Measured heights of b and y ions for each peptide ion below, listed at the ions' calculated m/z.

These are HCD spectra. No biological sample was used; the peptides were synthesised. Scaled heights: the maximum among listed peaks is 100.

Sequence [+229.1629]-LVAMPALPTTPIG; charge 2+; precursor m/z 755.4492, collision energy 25
189.123 : 2 (y2); 286.176 : 77 (y3); 387.224 : 8 (y4); 442.323 : 2 (b2); 513.360 : 4 (b3);
585.324 : 35 (y6); 644.400 : 24 (b4); 698.408 : 3 (y7); 812.490 : 20 (b6); 866.498 : 2 (y9);
925.574 : 100 (b7); 1123.675 : 4 (b9); 1224.722 : 32 (b10)

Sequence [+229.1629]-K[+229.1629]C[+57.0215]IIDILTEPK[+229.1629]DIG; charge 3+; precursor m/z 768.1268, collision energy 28
294.218 : 1 (b1^2); 379.734 : 9 (y5^2); 430.775 : 11 (b3^2); 487.317 : 20 (b4^2); 494.779 : 3 (y7^2);
544.831 : 100 (b5^2); 551.321 : 2 (y8^2); 601.373 : 56 (b6^2); 657.915 : 73 (b7^2); 708.438 : 35 (b8^2);
758.461 : 75 (y5); 772.960 : 70 (b9^2); 887.504 : 16 (y6); 988.551 : 34 (y7); 1088.654 : 2 (b5);
1101.635 : 13 (y8); 1201.738 : 3 (b6); 1214.719 : 15 (y9); 1314.822 : 2 (b7); 1329.746 : 5 (y10);
1442.830 : 2 (y11)

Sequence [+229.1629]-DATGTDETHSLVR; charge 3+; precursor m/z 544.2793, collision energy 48
175.119 : 89 (y1); 274.187 : 17 (y2); 306.185 : 17 (y5^2); 345.197 : 89 (b1); 387.271 : 22 (y3);
416.234 : 67 (b2); 474.303 : 100 (y4); 517.282 : 44 (b3); 574.303 : 39 (b4); 611.362 : 28 (y5);
675.351 : 11 (b5); 712.410 : 11 (y6); 790.378 : 46 (b6); 841.453 : 4 (y7); 919.421 : 9 (b7);
956.480 : 2 (y8); 1020.468 : 2 (b8)

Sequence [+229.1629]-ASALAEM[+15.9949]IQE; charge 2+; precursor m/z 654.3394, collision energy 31
148.060 : 7 (y1); 276.119 : 47 (y2); 301.207 : 5 (b1); 388.239 : 3 (b2); 389.203 : 15 (y3);
459.276 : 22 (b3); 536.238 : 3 (y4); 572.361 : 88 (b4); 643.398 : 91 (b5); 665.281 : 1 (y5);
772.440 : 95 (b6); 919.476 : 100 (b7); 1032.560 : 30 (b8)

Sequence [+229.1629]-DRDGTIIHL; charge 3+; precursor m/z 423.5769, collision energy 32
132.102 : 9 (y1); 251.153 : 9 (b2^2); 269.161 : 22 (y2); 308.666 : 6 (b3^2); 345.197 : 3 (b1);
382.245 : 2 (y3); 387.701 : 18 (b5^2); 444.243 : 80 (b6^2); 500.785 : 100 (b7^2); 569.314 : 10 (b8^2);
774.394 : 3 (b5); 887.478 : 15 (b6); 1000.562 : 4 (b7)

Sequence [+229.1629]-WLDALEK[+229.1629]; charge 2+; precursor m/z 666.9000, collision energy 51
376.276 : 39 (y1); 416.250 : 62 (b1); 505.318 : 18 (y2); 529.334 : 17 (b2); 618.402 : 6 (y3);
644.361 : 100 (b3); 689.440 : 8 (y4); 715.398 : 15 (b4); 804.466 : 4 (y5); 828.482 : 3 (b5);
917.551 : 1 (y6)

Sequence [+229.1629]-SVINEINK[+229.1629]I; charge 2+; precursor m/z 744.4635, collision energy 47
317.202 : 100 (b1); 416.271 : 67 (b2); 489.360 : 12 (y2); 529.355 : 29 (b3); 603.403 : 18 (y3);
643.398 : 31 (b4); 716.487 : 6 (y4); 772.440 : 29 (b5); 845.529 : 3 (y5); 885.524 : 4 (b6);
959.572 : 4 (y6); 999.567 : 3 (b7); 1072.656 : 1 (y7); 1171.725 : 1 (y8)